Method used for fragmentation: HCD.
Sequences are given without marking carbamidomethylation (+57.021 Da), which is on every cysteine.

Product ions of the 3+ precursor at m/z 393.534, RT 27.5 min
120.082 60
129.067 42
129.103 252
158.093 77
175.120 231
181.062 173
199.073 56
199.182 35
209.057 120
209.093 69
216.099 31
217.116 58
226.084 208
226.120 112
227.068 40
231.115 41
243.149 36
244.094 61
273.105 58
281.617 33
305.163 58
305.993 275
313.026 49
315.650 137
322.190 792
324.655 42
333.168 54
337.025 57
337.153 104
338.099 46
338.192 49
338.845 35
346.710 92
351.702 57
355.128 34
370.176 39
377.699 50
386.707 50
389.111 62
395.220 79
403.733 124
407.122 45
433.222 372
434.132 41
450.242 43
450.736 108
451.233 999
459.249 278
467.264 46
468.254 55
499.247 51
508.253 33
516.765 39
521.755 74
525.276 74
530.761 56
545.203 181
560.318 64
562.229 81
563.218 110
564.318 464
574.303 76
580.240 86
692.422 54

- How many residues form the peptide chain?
  9 residues in total.

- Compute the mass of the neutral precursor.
  1177.580 Da, obtained as 3 × (m/z − 1.00728).

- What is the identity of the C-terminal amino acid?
  R (arginine).

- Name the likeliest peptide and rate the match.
  #1 ENENKIEFR | 0.99

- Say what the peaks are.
  y1 +R at 175.120, y2 +F at 322.190, y3 +E at 451.233, y3++ at 226.120, y4 +I at 564.318, y5++ +K at 346.710, y6++ +N at 403.733, y7++ +E at 468.254, y8++ +N at 525.276, b2 +EN at 244.094, y1-NH3 at 158.093, y2-NH3 at 305.163, y3-H2O at 433.222, y3-H2O++ at 217.116, y6-NH3++ at 395.220, y7-H2O++ at 459.249, y8-NH3++ at 516.765, b2-H2O at 226.084, b2-NH3 at 227.068, b3-H2O at 355.128, a2 at 216.099, internal NK at 243.149, imm(F) at 120.082

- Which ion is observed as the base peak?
  m/z 451.233: y3, the last 3 residues (EFR), charge 1+.

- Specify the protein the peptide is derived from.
  BTB/POZ domain-containing protein KCTD3 (KCTD3, Q9Y597), residues 746 to 754.

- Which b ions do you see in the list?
  b2.

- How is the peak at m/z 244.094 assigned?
  m/z 244.094 is identified as b2, representing the first 2 residues (EN), charge 1+.